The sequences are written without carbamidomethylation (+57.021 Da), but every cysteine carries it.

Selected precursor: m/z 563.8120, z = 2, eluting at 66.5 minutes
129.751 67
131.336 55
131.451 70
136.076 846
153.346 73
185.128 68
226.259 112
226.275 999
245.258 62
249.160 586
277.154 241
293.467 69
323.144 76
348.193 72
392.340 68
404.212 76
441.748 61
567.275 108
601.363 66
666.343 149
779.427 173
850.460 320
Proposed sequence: YLALVYQEK (prob. 0.99)
Formula: C54H83N11O15; Theoretical neutral mass: 1125.6070 Da; Precursor error: +2.2 ppm; Explained intensity: 60%; Protein match: glutathione transferase (CHLRE_17g742450v5, A0A2K3CRT9); Residues: 85-93; Taxon: Chlamydomonas reinhardtii; Residues whose order the peaks leave open: Y1-L2, Q7-K9
Peak identities: 136.076 = imm Y; 249.160 = a2+; 850.460 = y7+; 277.154 = b2+; 779.427 = y6+; 666.343 = y5+; 567.275 = y4+; 404.212 = y3+; 348.193 = b3+; 185.128 = internal LA

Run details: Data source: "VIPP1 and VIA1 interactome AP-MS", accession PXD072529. Organisms in this study: Synechocystis sp. PCC 6803 and Chlamydomonas reinhardtii. The protein sample was treated with trypsin for digestion. Fragmentation method: HCD.